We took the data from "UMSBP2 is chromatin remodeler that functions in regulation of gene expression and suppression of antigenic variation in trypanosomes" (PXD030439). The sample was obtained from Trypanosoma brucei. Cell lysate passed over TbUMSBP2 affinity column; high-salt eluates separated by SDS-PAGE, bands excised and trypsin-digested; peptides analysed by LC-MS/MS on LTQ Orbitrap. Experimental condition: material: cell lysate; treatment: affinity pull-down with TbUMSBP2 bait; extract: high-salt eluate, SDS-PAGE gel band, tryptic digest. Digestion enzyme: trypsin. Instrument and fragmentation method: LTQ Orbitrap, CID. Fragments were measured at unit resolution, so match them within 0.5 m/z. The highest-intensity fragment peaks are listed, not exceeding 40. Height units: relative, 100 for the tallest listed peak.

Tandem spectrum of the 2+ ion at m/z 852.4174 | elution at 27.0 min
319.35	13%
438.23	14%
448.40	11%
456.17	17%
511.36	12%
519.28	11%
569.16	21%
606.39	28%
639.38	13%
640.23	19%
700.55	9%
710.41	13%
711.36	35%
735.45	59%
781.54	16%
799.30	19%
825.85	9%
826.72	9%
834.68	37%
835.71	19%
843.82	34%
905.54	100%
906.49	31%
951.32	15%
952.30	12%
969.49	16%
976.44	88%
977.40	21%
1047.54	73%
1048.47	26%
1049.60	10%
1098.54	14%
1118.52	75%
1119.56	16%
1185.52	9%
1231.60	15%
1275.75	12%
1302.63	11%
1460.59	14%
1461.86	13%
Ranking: {"QGSEALAAAGIESAEGSR": 0.99}
Theoretical neutral mass: 1702.8122 Da | Mass error: +4.7 ppm | Explained intensity: 80% | Source protein: Golgi/lysosome glycoprotein 1 (Tb08.26N11.310, Q581Z5) | Measured neutral mass: 1702.820 Da
Peak labels:
- 319.35: y3
- 448.40: y4
- 519.28: y5
- 606.39: y6
- 735.45: y7
- 905.54: y9
- 976.44: y10
- 1047.54: y11
- 1118.52: y12
- 1231.60: y13
- 1302.63: y14
- 799.30: b9
- 969.49: b11
- 1098.54: b12
- 1185.52: b13
- 456.17: b5-NH3
- 569.16: b6-NH3
- 639.38: b7-H2O
- 640.23: b7-NH3
- 710.41: b8-H2O
- 711.36: b8-NH3
- 843.82: p-H2O^2+
- 906.49: y9 isotope
- 977.40: y10 isotope
- 1048.47: y11 isotope
- 1119.56: y12 isotope